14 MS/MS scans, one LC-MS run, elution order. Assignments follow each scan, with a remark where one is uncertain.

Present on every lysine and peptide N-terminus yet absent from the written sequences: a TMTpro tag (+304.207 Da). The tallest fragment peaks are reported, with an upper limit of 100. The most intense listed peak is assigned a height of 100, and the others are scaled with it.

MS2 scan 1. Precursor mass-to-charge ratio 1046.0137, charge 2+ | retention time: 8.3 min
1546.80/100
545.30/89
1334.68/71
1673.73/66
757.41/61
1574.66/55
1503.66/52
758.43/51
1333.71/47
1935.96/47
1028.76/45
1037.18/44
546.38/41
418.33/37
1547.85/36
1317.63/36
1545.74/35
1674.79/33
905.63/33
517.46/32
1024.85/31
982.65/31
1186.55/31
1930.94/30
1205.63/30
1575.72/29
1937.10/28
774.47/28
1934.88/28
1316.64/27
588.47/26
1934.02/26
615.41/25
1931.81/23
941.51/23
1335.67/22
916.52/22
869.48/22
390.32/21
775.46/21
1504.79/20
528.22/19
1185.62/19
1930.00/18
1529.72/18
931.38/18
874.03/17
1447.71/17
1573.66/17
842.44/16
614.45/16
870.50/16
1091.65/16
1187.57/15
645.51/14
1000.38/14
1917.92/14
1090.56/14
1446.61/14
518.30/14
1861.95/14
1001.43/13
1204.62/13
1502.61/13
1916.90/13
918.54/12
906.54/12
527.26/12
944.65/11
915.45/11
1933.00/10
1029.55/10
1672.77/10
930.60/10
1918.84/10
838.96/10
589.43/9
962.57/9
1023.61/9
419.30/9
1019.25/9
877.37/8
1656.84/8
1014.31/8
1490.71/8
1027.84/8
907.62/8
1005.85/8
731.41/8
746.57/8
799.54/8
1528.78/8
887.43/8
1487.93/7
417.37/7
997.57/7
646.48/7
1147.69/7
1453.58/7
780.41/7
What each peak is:
y4 417.37
y5 545.30
y7 757.41
y9 1000.38
y11 1186.55
y12 1317.63
y13 1446.61
y14 1503.66
y15 1574.66
y16 1673.73
b1 418.33
b2 517.46
b3 588.47
b4 645.51
b5 774.47
b6 905.63
b7 962.57
b8 1091.65
b9 1205.63
b10 1334.68
b12 1546.80
b16 1916.90
y5-H2O 527.26
y5-NH3 528.22
b6-H2O 887.43
b7-H2O 944.65
b10-H2O 1316.64
b12-H2O 1528.78
b12-NH3 1529.72
b13-H2O 1656.84
a1 390.32
a5 746.57
parent-H2O²⁺ 1037.18
b1+i 419.30
b2+i 518.30
y5+i 546.38
b3+i 589.43
b4+i 646.48
b6+i 906.54
y11+i 1187.57
b10+i 1335.67
y14+i 1504.79
b12+i 1547.85
y15+i 1575.72
b16+i 1917.92
Proposed peptide: LVAGEMGQ(deam)NEPDQGGQR (0.35) / LVAGEMGQNEPDQ(deam)GGQR (0.25) / LVAGEMGQN(deam)EPDQGGQR (0.20)

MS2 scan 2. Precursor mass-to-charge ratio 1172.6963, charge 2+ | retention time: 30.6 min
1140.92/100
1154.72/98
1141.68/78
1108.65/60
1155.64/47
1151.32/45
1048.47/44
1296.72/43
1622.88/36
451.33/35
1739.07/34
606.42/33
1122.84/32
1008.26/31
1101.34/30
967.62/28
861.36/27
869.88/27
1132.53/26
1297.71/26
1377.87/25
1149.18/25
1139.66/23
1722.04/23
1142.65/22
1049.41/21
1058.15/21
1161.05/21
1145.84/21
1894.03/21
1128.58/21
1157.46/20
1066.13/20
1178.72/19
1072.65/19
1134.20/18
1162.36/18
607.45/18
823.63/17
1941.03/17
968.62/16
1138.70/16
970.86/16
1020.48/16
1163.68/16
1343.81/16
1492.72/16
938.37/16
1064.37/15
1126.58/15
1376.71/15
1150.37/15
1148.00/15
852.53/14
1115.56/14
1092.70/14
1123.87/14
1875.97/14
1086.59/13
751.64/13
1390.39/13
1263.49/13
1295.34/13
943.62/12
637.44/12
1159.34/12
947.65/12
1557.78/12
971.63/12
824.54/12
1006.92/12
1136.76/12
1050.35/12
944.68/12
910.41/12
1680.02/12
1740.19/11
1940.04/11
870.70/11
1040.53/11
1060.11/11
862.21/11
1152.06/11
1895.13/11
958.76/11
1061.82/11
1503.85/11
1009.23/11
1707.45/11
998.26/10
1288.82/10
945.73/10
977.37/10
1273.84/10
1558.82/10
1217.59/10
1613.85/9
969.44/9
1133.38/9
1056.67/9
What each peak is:
y1 451.33
y3 637.44
y4 823.63
y5 910.41
y6 967.62
y12 1940.04
y12²⁺ 970.86
b3 606.42
b7 1376.71
b9-NH3 1503.85
a5 1138.70
b3+i 607.45
y6+i 968.62
Proposed peptide: VSDQKPLGSWSVK with an M+1 precursor (0.60) / VSDQ(deam)KPLGSWSVK (0.15)

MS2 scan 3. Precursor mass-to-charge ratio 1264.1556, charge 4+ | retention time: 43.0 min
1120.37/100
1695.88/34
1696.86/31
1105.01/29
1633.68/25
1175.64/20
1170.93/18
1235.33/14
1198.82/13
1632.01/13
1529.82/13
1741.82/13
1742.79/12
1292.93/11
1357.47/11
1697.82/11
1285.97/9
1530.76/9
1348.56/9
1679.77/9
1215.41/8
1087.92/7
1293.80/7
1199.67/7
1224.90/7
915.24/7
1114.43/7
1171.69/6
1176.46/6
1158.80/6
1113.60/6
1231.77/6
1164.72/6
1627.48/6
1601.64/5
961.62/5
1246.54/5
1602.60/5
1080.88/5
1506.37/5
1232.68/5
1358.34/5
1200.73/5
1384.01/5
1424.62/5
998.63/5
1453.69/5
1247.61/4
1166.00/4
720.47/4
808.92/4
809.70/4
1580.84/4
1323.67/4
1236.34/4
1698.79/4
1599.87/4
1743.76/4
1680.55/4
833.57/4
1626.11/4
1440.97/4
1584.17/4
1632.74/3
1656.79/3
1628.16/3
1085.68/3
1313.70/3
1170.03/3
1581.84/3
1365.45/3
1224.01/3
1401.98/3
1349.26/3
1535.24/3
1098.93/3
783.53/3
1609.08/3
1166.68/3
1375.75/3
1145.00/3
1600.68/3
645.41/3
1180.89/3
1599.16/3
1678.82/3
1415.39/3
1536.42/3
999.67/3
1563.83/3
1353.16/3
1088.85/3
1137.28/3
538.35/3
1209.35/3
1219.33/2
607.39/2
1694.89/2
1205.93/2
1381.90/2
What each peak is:
y2 538.35
y5 783.53
y7 998.63
y8 1085.68
y9 1198.82
y10 1313.70
y12 1529.82
y14 1741.82
y19²⁺ 1292.93
y20²⁺ 1357.47
y23²⁺ 1679.77
y23³⁺ 1120.37
b4 607.39
b5 720.47
b6 833.57
b7 961.62
b13 1580.84
b14 1695.88
b17²⁺ 1170.93
b23³⁺ 1105.01
b25³⁺ 1175.64
b28³⁺ 1285.97
b13-NH3 1563.83
y20-H2O²⁺ or y20-NH3²⁺ 1348.56
y7+i 999.67
y9+i 1199.67
y12+i 1530.76
b13+i 1581.84
b14+i 1696.86
y14+i 1742.79
Proposed peptide: SGSALLQSQSSTEDPKDEPAELKPDSEDLSSQSSASK with an M+1 precursor (0.35) / SGSALLQSQ(deam)SSTEDPKDEPAELKPDSEDLSSQSSASK (0.20) / SGSALLQSQSSTEDPKDEPAELKPDSEDLSSQ(deam)SSASK (0.10)

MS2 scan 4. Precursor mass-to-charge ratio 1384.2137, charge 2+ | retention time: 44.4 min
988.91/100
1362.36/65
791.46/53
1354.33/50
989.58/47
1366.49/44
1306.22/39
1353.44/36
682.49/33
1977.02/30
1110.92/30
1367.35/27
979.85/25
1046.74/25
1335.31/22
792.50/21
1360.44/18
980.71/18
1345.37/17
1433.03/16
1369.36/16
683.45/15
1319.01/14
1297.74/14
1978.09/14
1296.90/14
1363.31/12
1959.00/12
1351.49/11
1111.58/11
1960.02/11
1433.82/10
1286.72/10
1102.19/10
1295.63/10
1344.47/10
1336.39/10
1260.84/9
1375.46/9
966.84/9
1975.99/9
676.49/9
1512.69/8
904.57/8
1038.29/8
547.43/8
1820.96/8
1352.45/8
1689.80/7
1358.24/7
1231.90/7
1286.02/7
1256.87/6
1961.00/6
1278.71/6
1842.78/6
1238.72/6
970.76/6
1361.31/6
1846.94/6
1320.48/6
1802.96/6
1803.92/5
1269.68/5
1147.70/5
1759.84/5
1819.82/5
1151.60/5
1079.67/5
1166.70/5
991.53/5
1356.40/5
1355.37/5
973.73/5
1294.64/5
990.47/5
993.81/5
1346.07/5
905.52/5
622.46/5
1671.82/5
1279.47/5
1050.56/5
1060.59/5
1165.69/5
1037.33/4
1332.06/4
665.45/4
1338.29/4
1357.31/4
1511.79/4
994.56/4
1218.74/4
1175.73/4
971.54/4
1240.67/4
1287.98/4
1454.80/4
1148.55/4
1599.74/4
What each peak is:
y6 682.49
y16 1689.80
y19 1977.02
y19²⁺ 988.91
y20²⁺ 1046.74
y21²⁺ 1110.92
y22²⁺ 1175.73
b2 547.43
b3 676.49
b4 791.46
b5 904.57
b6 991.53
b8 1165.69
b9 1296.90
b11 1512.69
b12 1599.74
b15 1842.78
y6-NH3 665.45
y11-NH3 1151.60
y12-NH3 1238.72
y14-NH3 1454.80
y16-H2O 1671.82
y17-NH3 1759.84
y18-NH3 1846.94
y19-H2O 1959.00
y21-H2O²⁺ 1102.19
b6-H2O 973.73
b7-H2O 1060.59
b8-H2O 1147.70
b9-H2O 1278.71
parent-H2O²⁺ 1375.46
y6+i 683.45
b4+i 792.50
b5+i 905.52
b8-H2O+i 1148.55
y19-H2O+i 1960.02
y19+i 1978.09
Proposed peptide: LEEDISSSMTN(deam)STAASRPPVTLR (0.90)
Modified residues: deamidation on N11

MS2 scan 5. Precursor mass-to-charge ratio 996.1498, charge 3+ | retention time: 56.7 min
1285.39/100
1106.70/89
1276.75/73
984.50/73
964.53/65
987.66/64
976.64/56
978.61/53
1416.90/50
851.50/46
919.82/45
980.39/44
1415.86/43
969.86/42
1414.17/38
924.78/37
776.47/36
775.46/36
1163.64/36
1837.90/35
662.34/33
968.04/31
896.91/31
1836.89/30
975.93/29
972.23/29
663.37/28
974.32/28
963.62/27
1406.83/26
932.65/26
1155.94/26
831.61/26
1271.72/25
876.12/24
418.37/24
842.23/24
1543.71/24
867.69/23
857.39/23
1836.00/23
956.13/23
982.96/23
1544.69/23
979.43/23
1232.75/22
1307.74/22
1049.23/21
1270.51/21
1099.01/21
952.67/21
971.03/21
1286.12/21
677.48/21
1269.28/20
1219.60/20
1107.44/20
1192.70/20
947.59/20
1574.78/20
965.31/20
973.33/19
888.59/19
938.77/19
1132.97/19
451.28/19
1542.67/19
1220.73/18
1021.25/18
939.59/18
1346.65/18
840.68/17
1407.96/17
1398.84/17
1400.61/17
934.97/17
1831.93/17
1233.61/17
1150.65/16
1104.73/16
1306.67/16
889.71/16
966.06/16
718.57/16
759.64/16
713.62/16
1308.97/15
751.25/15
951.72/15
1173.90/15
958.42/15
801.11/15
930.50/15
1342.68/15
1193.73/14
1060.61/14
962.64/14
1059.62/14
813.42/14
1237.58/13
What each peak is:
y6 662.34
y7 775.46
y15 1543.71
y24²⁺ 1285.39
y24³⁺ 857.39
b1 418.37
b9 1306.67
b11²⁺ 751.25
b13²⁺ 876.12
b14²⁺ 919.82
b17²⁺ 1049.23
b18²⁺ 1106.70
b24²⁺ 1406.83
y15+i 1544.69
Proposed peptide: ILSLEETESHGSYSSGN(deam)DIGPFGER (0.30) / ILSLEETESHGSYSSGNDIGPFGER with an M+1 precursor (0.10)

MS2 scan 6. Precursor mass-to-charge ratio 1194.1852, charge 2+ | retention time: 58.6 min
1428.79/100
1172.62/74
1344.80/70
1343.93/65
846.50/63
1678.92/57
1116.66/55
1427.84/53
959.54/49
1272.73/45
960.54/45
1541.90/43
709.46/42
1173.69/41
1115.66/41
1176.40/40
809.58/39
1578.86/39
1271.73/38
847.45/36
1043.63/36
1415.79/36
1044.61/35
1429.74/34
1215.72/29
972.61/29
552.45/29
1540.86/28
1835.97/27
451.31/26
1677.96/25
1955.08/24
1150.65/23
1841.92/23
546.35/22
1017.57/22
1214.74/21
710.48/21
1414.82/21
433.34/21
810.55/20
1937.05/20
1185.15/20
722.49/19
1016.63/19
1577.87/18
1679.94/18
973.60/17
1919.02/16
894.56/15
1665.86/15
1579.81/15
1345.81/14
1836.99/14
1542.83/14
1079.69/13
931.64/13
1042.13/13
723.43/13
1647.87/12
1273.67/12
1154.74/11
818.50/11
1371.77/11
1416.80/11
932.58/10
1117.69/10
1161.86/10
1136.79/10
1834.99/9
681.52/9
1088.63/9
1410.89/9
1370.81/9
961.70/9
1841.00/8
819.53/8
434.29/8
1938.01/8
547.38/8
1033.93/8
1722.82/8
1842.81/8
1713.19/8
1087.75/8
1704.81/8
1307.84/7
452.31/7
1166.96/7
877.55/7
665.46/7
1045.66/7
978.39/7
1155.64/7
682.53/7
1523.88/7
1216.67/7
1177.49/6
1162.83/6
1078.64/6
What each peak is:
y1 451.31
y2 552.45
y3 665.46
y4 722.49
y5 809.58
y6 972.61
y7 1043.63
y8 1172.62
y9 1271.73
y10 1370.81
y11 1427.84
y12 1540.86
y13 1677.96
y14 1841.00
b1 433.34
b2 546.35
b3 709.46
b4 846.50
b5 959.54
b6 1016.63
b7 1115.66
b8 1214.74
b9 1343.93
b10 1414.82
b11 1577.87
b14 1834.99
y12-NH3 1523.88
y15-NH3 1937.05
b12-NH3 1647.87
b13-NH3 1704.81
b15-NH3 1919.02
a3 681.52
a4 818.50
a5 931.64
a7 1087.75
y1+i 452.31
b2+i 547.38
b3+i 710.48
y5+i 810.55
b4+i 847.45
y6+i 973.60
y8+i 1173.69
y15-NH3+i 1938.01
Proposed peptide: QLYHLGVVEAYSGLTK with an M+1 precursor (0.98)
Modified residues: only the fixed ones

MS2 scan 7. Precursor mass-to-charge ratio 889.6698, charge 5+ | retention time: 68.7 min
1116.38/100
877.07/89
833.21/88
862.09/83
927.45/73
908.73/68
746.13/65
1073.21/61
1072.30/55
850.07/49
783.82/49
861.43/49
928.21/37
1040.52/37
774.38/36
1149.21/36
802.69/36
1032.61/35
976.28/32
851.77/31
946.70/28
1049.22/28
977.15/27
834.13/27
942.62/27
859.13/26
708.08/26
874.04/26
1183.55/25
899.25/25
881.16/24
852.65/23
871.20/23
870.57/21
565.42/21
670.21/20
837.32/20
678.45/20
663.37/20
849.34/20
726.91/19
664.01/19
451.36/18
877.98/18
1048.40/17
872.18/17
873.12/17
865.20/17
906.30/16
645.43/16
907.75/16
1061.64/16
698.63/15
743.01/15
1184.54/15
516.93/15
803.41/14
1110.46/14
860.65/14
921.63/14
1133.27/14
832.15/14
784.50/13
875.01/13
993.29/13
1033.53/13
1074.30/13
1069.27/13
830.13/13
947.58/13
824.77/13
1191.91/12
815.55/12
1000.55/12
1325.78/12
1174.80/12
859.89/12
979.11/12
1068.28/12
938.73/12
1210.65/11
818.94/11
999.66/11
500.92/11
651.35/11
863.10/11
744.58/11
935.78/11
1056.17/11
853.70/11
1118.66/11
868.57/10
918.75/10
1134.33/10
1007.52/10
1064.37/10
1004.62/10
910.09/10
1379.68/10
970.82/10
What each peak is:
y1 451.36
y2 565.42
y3 678.45
y4 815.55
y6 1000.55
y9 1325.78
y13²⁺ 833.21
y14²⁺ 861.43
b5 868.57
b12²⁺ 859.13
b14²⁺ 976.28
b15²⁺ 1004.62
b18³⁺ 746.13
b19²⁺ 1174.80
b19³⁺ 783.82
b21³⁺ 851.77
b24³⁺ 927.45
b28³⁺ 1040.52
b11²⁺ or b20³⁺ 802.69
Proposed peptide: GDFFPPERPQQLPHGLGGIGM(ox)GLGPGGQPIDANHLNK with an M+1 precursor (0.55) / GDFFPPERPQQ(deam)LPHGLGGIGM(ox)GLGPGGQPIDANHLNK (0.10) / GDFFPPERPQ(deam)QLPHGLGGIGM(ox)GLGPGGQPIDANHLNK (0.10) / GDFFPPER(cit)PQQLPHGLGGIGM(ox)GLGPGGQPIDANHLNK (0.05)

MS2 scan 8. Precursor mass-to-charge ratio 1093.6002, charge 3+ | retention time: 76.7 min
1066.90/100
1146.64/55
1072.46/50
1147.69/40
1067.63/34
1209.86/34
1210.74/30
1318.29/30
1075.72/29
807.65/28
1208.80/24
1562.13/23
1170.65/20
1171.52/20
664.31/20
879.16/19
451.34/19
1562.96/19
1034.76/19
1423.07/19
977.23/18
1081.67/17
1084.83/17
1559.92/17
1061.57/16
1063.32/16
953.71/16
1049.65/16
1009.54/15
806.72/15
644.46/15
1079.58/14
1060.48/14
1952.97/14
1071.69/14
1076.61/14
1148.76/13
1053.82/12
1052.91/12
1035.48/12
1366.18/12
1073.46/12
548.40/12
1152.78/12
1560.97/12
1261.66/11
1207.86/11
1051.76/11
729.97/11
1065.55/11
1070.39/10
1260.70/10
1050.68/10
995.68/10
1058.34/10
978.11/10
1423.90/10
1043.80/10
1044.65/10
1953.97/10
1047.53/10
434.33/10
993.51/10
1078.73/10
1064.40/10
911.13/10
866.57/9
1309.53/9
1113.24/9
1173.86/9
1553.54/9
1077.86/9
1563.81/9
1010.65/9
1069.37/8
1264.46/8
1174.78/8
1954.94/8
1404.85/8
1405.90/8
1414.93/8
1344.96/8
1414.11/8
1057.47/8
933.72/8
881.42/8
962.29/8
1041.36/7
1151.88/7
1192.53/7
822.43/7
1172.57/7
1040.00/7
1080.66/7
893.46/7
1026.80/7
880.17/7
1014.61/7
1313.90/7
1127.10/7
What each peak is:
y1 451.34
y5 881.42
y7 1049.65
y8 1146.64
y9 1261.66
y20²⁺ 1318.29
b3 644.46
b7 1079.58
b8 1207.86
b9 1344.96
b11²⁺ 822.43
b14²⁺ 1009.54
b15²⁺ 1066.90
b19²⁺ 1264.46
b20²⁺ 1313.90
b6-H2O 933.72
b7-H2O 1061.57
b1 or y1-NH3 434.33
y7+i 1050.68
b7+i 1080.66
y8+i 1147.69
Proposed peptide: EPLPPIQQHIWNM(ox)LN(deam)PPAEVTTK (0.30) / EPLPPIQQHIWN(deam)M(ox)LNPPAEVTTK (0.20) / EPLPPIQQ(deam)HIWNM(ox)LNPPAEVTTK (0.20) / EPLPPIQ(deam)QHIWNM(ox)LNPPAEVTTK (0.15)

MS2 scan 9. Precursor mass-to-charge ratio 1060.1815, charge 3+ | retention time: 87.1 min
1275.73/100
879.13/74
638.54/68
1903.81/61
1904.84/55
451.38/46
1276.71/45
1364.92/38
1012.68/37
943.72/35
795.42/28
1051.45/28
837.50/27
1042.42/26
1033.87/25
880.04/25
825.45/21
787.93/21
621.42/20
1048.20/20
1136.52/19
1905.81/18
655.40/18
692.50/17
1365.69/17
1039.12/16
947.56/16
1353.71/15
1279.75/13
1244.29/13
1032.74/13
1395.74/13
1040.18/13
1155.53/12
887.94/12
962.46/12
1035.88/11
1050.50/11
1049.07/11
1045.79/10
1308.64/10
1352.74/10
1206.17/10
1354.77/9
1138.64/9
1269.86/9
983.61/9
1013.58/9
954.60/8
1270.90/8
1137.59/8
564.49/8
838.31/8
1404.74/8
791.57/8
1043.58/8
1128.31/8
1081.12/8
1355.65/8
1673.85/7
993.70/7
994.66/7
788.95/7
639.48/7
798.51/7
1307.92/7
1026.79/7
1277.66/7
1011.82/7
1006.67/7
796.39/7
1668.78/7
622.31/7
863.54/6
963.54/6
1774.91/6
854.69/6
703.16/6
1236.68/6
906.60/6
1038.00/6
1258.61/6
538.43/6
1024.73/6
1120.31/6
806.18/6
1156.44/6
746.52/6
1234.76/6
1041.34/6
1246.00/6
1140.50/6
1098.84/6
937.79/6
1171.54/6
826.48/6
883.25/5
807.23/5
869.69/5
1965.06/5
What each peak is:
y1 451.38
y2 538.43
y5 869.69
y6 983.61
b13²⁺ 863.54
b16²⁺ 1012.68
b17²⁺ 1048.20
b20²⁺ 1206.17
b23²⁺ 1364.92
y3-H2O 621.42
y8-NH3 1138.64
y9-H2O 1236.68
b7-H2O 1050.50
b7-NH3 1051.45
b17-H2O²⁺ 1039.12
y8 or b19²⁺ 1155.53
Proposed peptide: N(deam)DDDSSEAMNDILAQVATNTETSK (0.40) / NDDDSSEAMN(deam)DILAQVATNTETSK (0.35) / NDDDSSEAMNDILAQ(deam)VATNTETSK (0.05)

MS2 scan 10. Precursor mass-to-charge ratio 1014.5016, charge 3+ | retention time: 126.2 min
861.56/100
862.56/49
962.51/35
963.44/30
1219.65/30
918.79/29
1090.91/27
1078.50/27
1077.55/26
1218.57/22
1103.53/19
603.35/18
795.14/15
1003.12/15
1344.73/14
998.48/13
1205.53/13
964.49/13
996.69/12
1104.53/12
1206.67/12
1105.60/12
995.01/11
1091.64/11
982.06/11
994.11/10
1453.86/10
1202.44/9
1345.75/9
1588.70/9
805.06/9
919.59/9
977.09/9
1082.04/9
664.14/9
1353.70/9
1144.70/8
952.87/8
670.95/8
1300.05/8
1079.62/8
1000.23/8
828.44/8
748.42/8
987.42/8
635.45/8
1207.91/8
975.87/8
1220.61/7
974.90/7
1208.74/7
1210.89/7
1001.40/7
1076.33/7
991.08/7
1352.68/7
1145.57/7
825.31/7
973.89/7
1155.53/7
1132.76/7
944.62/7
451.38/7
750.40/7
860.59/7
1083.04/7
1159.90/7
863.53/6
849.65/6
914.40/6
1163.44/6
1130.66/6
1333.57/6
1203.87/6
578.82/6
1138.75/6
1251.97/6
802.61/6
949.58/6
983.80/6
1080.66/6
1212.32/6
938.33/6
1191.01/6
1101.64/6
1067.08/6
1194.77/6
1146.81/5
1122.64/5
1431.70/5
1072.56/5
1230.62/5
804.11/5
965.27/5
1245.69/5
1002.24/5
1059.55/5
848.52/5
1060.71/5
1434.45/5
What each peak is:
y7 603.35
y8 750.40
y10 962.51
y11 1077.55
y12 1205.53
y13 1352.68
y20²⁺ 1090.91
y22²⁺ 1203.87
b4 635.45
b5 748.42
b6 861.56
b8 1144.70
b9 1245.69
b10 1344.73
b14²⁺ 918.79
b19²⁺ 1219.65
y11-H2O 1059.55
b6+i 862.56
b8+i 1145.57
y12+i 1206.67
b10+i 1345.75
Proposed peptide: ASGDLIPWTVSEQFQDPDFGGLSGGR with an M+1 precursor (0.75) / ASGDLIPWTVSEQ(deam)FQDPDFGGLSGGR (0.10)

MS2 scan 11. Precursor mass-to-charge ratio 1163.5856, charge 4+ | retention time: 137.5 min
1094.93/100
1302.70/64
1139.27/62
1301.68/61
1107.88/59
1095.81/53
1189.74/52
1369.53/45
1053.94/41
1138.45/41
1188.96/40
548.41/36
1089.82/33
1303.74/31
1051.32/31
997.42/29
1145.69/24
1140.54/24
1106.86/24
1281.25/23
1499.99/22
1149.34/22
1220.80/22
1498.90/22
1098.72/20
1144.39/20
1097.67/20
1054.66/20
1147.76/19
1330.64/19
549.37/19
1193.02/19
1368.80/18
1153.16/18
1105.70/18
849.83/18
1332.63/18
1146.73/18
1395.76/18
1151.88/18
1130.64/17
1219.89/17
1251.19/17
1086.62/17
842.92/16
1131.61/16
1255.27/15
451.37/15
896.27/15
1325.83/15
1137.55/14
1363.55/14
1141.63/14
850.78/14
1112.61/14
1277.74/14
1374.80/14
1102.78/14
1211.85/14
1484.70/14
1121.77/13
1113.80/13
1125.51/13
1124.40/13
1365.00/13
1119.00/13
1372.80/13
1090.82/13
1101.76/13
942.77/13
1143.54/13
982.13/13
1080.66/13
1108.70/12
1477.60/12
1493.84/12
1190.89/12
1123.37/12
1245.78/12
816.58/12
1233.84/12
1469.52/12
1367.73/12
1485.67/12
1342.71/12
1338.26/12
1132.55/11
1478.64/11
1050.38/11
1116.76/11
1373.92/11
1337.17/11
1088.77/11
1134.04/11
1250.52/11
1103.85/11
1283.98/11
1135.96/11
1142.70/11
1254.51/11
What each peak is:
y1 451.37
y2 548.41
y7 1130.64
y8 1245.78
y16²⁺ 1089.82
y17²⁺ 1138.45
b14²⁺ 1188.96
b16²⁺ 1301.68
y7-H2O 1112.61
Proposed peptide: YPVKPEEMDWSELYPEFFAPLTQN(deam)QSHDDPK (0.55) / YPVKPEEMDWSELYPEFFAPLTQNQ(deam)SHDDPK (0.25) / YPVKPEEMDWSELYPEFFAPLTQ(deam)NQSHDDPK (0.10)

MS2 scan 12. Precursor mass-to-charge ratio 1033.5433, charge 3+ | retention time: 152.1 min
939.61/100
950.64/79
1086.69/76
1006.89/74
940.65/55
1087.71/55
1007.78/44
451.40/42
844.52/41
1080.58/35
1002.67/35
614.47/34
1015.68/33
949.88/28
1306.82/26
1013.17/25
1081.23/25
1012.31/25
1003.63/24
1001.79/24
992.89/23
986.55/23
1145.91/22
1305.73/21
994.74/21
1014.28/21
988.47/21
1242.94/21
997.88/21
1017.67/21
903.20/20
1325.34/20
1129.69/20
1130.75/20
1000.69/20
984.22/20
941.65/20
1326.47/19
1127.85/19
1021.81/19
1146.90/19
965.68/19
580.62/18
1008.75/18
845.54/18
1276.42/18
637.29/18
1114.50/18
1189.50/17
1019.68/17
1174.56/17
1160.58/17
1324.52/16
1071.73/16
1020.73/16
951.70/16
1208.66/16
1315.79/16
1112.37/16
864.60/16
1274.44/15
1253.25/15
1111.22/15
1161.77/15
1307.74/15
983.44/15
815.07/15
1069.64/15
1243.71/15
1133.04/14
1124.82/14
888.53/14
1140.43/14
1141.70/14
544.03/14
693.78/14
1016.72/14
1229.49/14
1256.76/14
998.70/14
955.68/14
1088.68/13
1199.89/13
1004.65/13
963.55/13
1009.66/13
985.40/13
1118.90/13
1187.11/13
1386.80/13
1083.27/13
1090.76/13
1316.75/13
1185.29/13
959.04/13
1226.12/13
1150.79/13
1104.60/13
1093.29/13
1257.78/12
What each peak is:
y1 451.40
y2 614.47
y5 939.61
y6 1086.69
y7 1199.89
y8 1256.76
y15²⁺ 986.55
b5 844.52
b10 1386.80
b13²⁺ 864.60
b15²⁺ 950.64
b16²⁺ 1006.89
b17²⁺ 1080.58
y6-NH3 1069.64
b5+i 845.54
y5+i 940.65
y6+i 1087.71
y8+i 1257.78
Proposed peptide: SGTFFWPGSDVEIN(deam)GIFPDIYK (0.90)
Modified residues: deamidation on N14

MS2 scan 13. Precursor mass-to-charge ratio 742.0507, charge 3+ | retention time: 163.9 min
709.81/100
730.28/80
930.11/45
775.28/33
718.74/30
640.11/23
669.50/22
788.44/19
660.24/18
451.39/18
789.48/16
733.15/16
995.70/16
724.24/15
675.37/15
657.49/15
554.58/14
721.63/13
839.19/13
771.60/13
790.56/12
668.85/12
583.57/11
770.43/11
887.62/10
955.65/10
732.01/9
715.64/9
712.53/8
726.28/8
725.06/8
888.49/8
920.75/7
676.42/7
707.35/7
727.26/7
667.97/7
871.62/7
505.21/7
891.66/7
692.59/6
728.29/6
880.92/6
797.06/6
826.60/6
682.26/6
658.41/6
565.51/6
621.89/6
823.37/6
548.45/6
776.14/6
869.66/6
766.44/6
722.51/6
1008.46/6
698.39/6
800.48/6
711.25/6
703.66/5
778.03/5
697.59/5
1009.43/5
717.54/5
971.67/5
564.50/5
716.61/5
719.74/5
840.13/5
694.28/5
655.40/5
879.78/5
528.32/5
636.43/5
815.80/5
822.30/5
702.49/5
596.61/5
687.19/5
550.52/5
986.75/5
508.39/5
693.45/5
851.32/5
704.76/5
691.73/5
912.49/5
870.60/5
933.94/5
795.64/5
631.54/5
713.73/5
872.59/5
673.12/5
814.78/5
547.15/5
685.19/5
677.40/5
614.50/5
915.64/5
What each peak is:
y6 675.37
y7 788.44
y8 887.62
b5 1008.46
b8²⁺ 668.85
b9²⁺ 718.74
b10²⁺ 775.28
y7-H2O 770.43
b9-H2O²⁺ 709.81
y6+i 676.42
Proposed peptide: WDESWVQTVLPLVMDT with an M+1 precursor (0.75) / WDESWVQ(deam)TVLPLVMDT (0.05)

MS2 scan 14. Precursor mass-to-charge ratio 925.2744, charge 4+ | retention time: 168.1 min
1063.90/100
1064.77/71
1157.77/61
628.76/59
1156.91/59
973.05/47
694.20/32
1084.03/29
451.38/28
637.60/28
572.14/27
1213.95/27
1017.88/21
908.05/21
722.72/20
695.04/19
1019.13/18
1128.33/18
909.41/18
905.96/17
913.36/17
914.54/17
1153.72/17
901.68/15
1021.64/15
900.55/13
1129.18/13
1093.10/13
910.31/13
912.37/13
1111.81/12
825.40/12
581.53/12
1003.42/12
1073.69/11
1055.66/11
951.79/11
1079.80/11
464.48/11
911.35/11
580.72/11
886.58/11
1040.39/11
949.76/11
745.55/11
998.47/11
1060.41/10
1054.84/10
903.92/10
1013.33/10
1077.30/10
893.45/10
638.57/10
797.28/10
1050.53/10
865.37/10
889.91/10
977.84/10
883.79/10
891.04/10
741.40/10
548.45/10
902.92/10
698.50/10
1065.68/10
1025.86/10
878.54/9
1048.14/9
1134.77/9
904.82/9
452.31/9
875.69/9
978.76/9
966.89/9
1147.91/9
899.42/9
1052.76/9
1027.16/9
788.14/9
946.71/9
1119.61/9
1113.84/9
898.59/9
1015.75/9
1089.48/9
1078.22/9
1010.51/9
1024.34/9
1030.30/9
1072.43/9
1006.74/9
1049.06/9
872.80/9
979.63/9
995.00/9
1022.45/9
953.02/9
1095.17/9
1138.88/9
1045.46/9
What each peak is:
y1 451.38
y6 1021.64
y16²⁺ 1063.90
y17²⁺ 1128.33
y18²⁺ 1156.91
b4 745.55
b7 1073.69
b10²⁺ 694.20
y7-NH3 1157.77
y1+i 452.31
y6+i 1022.45
Proposed peptide: TILLSIQSLLGEPNIDSPLNTH(ox)AAELWK (0.30)

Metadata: The material is from Homo sapiens. HEK293T cells were subjected to Torin1 treatment or withdrawal of single amino acids, and newly synthesized proteins were labelled with azidohomoalanine, enriched on streptavidin and quantified by TMTpro 16plex. The sample: strain: HEK293T; material: cultured cells; extract: AHA-labelled newly synthesized proteins, streptavidin enrichment. The proteins were cleaved with trypsin. Instrument: Orbitrap Fusion Lumos, CID. Fragment masses are of low resolution, good to about 0.5 m/z.